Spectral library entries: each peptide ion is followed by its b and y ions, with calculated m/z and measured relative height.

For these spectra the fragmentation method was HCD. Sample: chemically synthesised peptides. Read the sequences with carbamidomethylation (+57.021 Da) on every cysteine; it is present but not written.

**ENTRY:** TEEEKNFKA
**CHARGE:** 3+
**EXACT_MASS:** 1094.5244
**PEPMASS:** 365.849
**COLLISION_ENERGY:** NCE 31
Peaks
218.150 [0.70] = y2
231.098 [1.00] = b2
240.134 [0.64] = y4++
365.218 [0.25] = y3
433.224 [0.05] = y7++
479.261 [0.29] = y4
497.746 [0.05] = y8++
607.356 [0.22] = y5
731.321 [0.14] = b6
736.399 [0.11] = y6

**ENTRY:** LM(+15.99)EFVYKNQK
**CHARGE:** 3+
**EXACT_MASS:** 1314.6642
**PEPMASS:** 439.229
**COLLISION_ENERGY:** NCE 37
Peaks
147.113 [0.27] = y1
195.111 [0.06] = y3++
261.127 [0.44] = b2
275.171 [0.19] = y2
340.690 [0.10] = y5++
389.214 [1.00] = y3
390.169 [0.34] = b3
390.224 [0.21] = y6++
463.758 [0.12] = y7++
517.309 [0.57] = y4
528.280 [0.05] = y8++
537.238 [0.10] = b4
601.797 [0.03] = y9++
636.306 [0.02] = b5
680.373 [0.84] = y5
779.441 [0.37] = y6
926.509 [0.19] = y7
1055.552 [0.03] = y8

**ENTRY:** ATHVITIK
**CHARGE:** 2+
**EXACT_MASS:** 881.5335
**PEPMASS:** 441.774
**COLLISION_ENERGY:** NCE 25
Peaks
147.113 [0.36] = y1
173.092 [0.10] = b2
260.197 [0.11] = y2
310.151 [0.14] = b3
355.732 [1.00] = y6++
361.245 [0.10] = y3
406.255 [0.18] = y7++
409.219 [0.15] = b4
474.329 [0.17] = y4
522.303 [0.08] = b5
573.397 [0.25] = y5
710.456 [0.18] = y6

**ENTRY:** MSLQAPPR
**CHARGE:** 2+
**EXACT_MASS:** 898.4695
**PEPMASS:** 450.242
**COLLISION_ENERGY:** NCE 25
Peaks
175.119 [0.06] = y1
219.080 [0.25] = b2
272.172 [0.05] = y2
284.664 [0.11] = y5++
332.164 [0.09] = b3
341.206 [0.24] = y6++
369.224 [0.71] = y3
384.722 [0.04] = y7++
440.262 [1.00] = y4
460.222 [0.10] = b4
531.260 [0.08] = b5
568.320 [0.81] = y5
681.404 [0.35] = y6
768.436 [0.43] = y7

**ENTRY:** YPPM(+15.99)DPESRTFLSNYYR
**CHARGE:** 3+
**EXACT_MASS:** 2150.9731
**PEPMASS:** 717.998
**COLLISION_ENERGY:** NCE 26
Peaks
175.119 [0.03] = y1
261.123 [0.14] = b2
620.238 [0.04] = b5
653.831 [0.12] = y10++
702.321 [0.02] = y5
725.837 [0.01] = b12++
766.878 [0.41] = y12++
815.405 [0.01] = y6
824.392 [0.05] = y13++
846.334 [0.01] = b7
897.909 [0.05] = y14++
946.436 [1.00] = y15++
962.473 [0.01] = y7
994.962 [0.04] = y16++
1063.521 [0.01] = y8

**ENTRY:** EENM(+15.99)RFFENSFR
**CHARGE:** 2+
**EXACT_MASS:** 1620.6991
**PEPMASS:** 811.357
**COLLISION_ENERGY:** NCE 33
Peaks
175.119 [1.00] = y1
322.187 [0.19] = y2
373.135 [0.12] = b3
409.219 [0.11] = y3
523.262 [0.89] = y4
551.775 [0.16] = y8++
652.305 [0.45] = y5
682.314 [0.17] = y10++
746.836 [0.12] = y11++
799.373 [0.54] = y6
946.442 [0.92] = y7

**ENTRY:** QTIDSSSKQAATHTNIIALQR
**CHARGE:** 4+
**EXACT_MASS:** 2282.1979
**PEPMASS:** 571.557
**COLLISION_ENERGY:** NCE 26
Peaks
175.119 [0.11] = y1
230.114 [0.06] = b2
303.178 [0.04] = y2
416.262 [0.18] = y3
487.299 [0.76] = y4
580.323 [0.18] = y16+++
583.836 [0.04] = y10++
600.383 [0.45] = y5
609.334 [0.54] = y17+++
619.354 [0.18] = y11++
647.676 [1.00] = y18+++
654.873 [0.27] = y12++
685.371 [0.55] = y19+++
713.467 [0.06] = y6
718.902 [0.22] = y13++
719.054 [0.21] = y20+++
827.510 [0.12] = y7

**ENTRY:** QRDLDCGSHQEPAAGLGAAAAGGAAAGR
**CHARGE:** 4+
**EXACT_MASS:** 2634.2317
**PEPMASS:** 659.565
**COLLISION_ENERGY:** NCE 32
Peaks
175.119 [0.07] = y1
232.140 [0.05] = y2
303.178 [0.06] = y3
315.670 [0.01] = y8++
351.188 [0.01] = y9++
374.215 [0.12] = y4
386.707 [0.01] = y10++
445.252 [0.08] = y5
475.205 [0.01] = b12+++
498.885 [0.02] = b13+++
502.273 [0.27] = y6
522.564 [0.04] = b14+++
541.571 [0.17] = b15+++
559.295 [1.00] = y7
579.265 [0.15] = b16+++
598.273 [0.44] = b17+++
621.952 [0.13] = b18+++
628.305 [0.08] = b5
630.332 [0.56] = y8
645.631 [0.05] = b19+++
663.778 [0.16] = b11++
669.310 [0.02] = b20+++
701.369 [0.34] = y9
712.305 [0.03] = b12++
747.823 [0.14] = b13++
772.406 [0.16] = y10
783.342 [0.17] = b14++
784.365 [0.06] = y26+++
811.852 [0.99] = b15++
843.443 [0.03] = y11
868.394 [0.12] = b16++
896.905 [0.51] = b17++
900.465 [0.05] = y12
932.424 [0.19] = b18++
967.942 [0.07] = b19++
1003.461 [0.03] = b20++
1004.474 [0.02] = y23++
1326.549 [0.03] = b11

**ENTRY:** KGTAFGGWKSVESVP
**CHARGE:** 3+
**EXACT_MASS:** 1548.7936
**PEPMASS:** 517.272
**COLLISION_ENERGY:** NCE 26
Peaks
116.071 [1.00] = y1
215.139 [0.03] = y2
358.208 [0.03] = b4
510.767 [0.01] = b10++
560.301 [0.05] = b11++
562.298 [0.03] = b6
619.320 [0.03] = b7
624.822 [0.11] = b12++
668.338 [0.24] = b13++
711.357 [0.08] = y14++
717.872 [0.34] = b14++
805.399 [0.10] = b8
931.488 [0.01] = y8
933.494 [0.04] = b9
1119.595 [0.01] = b11

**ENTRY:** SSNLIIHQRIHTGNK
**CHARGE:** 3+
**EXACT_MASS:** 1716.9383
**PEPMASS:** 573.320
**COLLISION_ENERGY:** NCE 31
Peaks
131.081 [0.01] = y2++
147.113 [0.10] = y1
175.071 [0.22] = b2
261.156 [0.04] = y2
289.114 [0.31] = b3
318.177 [0.07] = y3
402.198 [0.26] = b4
413.238 [0.02] = y7++
419.225 [0.13] = y4
477.267 [0.13] = y8++
525.296 [0.02] = b9++
545.797 [0.47] = y9++
556.284 [0.08] = y5
602.339 [0.88] = y10++
628.366 [0.01] = b6
650.368 [0.19] = b11++
658.881 [1.00] = y11++
669.368 [0.02] = y6
700.891 [0.01] = b12++
715.423 [0.48] = y12++
729.402 [0.02] = b13++
765.425 [0.02] = b7
772.444 [0.49] = y13++
786.424 [0.07] = b14++
815.960 [0.09] = y14++
825.469 [0.03] = y7
893.484 [0.01] = b8
953.528 [0.05] = y8
1090.586 [0.04] = y9
1203.671 [0.02] = y10